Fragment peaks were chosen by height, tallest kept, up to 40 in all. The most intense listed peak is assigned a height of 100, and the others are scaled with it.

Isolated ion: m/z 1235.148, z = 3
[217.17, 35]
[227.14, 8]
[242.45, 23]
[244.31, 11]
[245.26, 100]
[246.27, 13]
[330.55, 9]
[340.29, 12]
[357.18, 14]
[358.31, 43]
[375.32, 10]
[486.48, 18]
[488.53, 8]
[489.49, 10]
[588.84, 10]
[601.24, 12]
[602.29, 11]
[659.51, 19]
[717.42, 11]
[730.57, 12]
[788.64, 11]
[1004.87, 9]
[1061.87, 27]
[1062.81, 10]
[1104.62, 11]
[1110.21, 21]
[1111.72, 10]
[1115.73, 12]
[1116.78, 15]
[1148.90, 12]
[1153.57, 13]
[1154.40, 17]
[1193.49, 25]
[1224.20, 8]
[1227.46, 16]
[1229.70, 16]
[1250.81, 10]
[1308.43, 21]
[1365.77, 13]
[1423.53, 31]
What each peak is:
mz,ion
489.49,y(4)
659.51,y(6) +GL
330.55,y(6)++
788.64,y(7) +E
717.42,y(12)++
1061.87,y(18)++
245.26,b(2) +DE
358.31,b(3) +I
486.48,b(4) +Q
601.24,b(5) +D
730.57,b(6) +E
227.14,b(2)-H2O
340.29,b(3)-H2O
217.17,a(2)
Assignment: DEIQDEEDDDDYVDEGEEEEEEEEEGLRGEK at M+1 45%

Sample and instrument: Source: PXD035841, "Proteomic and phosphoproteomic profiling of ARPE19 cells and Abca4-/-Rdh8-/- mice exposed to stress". Organisms in this study: Homo sapiens and Mus musculus. Conditions of this sample: genotype: Abca4-/-Rdh8-/- double knockout; material: retina. The proteins underwent trypsin digestion. The instrument was Orbitrap Fusion Lumos, and the fragmentation method was HCD. Fragments were measured at unit resolution, so match them within 0.5 m/z.